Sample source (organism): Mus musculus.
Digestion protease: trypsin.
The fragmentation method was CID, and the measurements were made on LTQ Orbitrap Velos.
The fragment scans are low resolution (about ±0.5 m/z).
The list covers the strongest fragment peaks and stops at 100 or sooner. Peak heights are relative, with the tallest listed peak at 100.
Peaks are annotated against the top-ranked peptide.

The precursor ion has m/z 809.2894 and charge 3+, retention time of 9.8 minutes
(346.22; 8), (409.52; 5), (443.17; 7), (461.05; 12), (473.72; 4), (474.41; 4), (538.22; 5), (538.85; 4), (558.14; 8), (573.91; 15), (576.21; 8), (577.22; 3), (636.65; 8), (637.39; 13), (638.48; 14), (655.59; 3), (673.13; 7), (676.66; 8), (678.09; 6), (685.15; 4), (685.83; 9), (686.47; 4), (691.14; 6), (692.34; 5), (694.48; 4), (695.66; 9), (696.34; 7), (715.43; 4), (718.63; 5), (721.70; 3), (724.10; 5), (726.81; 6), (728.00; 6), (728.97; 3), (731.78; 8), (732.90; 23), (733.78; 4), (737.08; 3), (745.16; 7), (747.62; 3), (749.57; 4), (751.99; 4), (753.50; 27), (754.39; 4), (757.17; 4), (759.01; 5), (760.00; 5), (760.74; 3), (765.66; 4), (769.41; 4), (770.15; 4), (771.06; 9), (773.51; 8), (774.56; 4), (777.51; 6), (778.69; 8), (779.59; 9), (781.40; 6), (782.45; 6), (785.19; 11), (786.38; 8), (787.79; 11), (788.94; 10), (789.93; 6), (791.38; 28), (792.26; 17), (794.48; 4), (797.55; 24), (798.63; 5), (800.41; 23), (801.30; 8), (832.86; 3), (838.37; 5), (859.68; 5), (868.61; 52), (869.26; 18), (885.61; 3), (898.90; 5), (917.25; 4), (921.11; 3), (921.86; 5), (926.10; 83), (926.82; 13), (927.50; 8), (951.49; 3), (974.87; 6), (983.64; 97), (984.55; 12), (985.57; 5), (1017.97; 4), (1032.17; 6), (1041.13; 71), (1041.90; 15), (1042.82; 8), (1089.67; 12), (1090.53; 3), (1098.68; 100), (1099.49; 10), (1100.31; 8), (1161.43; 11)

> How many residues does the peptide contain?
Its length is 21 residues.

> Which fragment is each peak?
573.91,y10(2+)
638.48,y11(2+)
695.66,y12(2+)
753.50,y13(2+)
868.61,y15(2+)
926.10,y16(2+)
983.64,y17(2+)
1041.13,y18(2+)
1098.68,y19(2+)
732.90,y19(3+)
771.06,y20(3+)
461.05,b4
691.14,b6
921.11,b8
800.41,y7-NH3
576.21,b5 or b10(2+)
801.30,y7-NH3 13C

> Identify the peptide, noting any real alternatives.
1. DDDDDDDDDDEAEEDRGAWGR - secure, 99%

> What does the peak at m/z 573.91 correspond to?
mz=573.91; ion=y10(2+); description=the last 10 residues (AEEDRGAWGR), charge 2+

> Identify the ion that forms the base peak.
The signal at m/z 1098.68 corresponds to y19(2+), namely the last 19 residues (DDDDDDDDEAEEDRGAWGR), charge 2+.

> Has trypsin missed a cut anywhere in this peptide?
The peptide has 1, after R16.

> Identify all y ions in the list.
y10, y11, y12, y13, y15, y16, y17, y18, y19 and y20.